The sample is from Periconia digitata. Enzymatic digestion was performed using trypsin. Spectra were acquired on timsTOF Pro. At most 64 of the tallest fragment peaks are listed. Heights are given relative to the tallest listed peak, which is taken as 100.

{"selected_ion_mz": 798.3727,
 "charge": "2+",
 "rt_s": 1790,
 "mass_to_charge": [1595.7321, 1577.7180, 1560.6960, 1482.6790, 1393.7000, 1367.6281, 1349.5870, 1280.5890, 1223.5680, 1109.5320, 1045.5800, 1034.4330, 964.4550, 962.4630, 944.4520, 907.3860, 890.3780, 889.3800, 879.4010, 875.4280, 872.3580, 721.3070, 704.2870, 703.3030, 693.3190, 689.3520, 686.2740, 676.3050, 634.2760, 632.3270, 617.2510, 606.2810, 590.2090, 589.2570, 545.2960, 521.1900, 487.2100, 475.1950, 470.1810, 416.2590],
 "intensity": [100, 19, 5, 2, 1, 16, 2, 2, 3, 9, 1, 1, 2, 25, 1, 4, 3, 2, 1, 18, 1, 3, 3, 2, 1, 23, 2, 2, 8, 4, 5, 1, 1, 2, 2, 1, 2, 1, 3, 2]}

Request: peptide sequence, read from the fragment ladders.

The precursor ion at m/z 798.3727 carries charge 2+, so its neutral mass is 1594.731 Da.

Beginning at water plus a proton (19.018), read the y ions from the C-terminus:
y(n) 416.2590: +397.2412 = a gap (residues unknown)
y(n) 545.2960: +129.0370 = E
y(n) 632.3270: +87.0310 = S
y(n) 689.3520: +57.0250 = G
y(n) 875.4280: +186.0760 = W
y(n) 962.4630: +87.0350 = S
y(n) 1109.5320: +147.0690 = F
y(n) 1223.5680: +114.0360 = N
y(n) 1280.5890: +57.0210 = G
y(n) 1367.6281: +87.0391 = S
Remainder from the last y ion to MH+: 228.11 = a gap (could be D + L/I, or E + V, or M + P, in either order)

b ladder, read from the N-terminal end, beginning with a proton (1.007):
b(n) 487.2100: +486.2027 = a gap (residues unknown)
b(n) 634.2760: +147.0660 = F
b(n) 721.3070: +87.0310 = S
b(n) 907.3860: +186.0790 = W

Putting the steps together: [228.11]SGNFSWGSE[397.2412]. This is not a full sequence.

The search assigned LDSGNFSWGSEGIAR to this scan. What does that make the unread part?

LD weighs 228.111, for the gap of 228.11.
GIAR weighs 397.244, for the gap of 397.2412.
Peptide mass: 1594.738 Da (calculated).

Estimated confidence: 0.99
Fragment annotation:
| m/z | ion |
|---|---|
| 416.2590 | y4 |
| 545.2960 | y5 |
| 632.3270 | y6 |
| 689.3520 | y7 |
| 875.4280 | y8 |
| 962.4630 | y9 |
| 1109.5320 | y10 |
| 1223.5680 | y11 |
| 1280.5890 | y12 |
| 1367.6281 | y13 |
| 487.2100 | b5 |
| 634.2760 | b6 |
| 721.3070 | b7 |
| 907.3860 | b8 |
| 944.4520 | y9-H2O |
| 470.1810 | b5-NH3 |
| 617.2510 | b6-NH3 |
| 703.3030 | b7-H2O |
| 704.2870 | b7-NH3 |
| 889.3800 | b8-H2O |
| 606.2810 | a6 |
| 1595.7321 | p |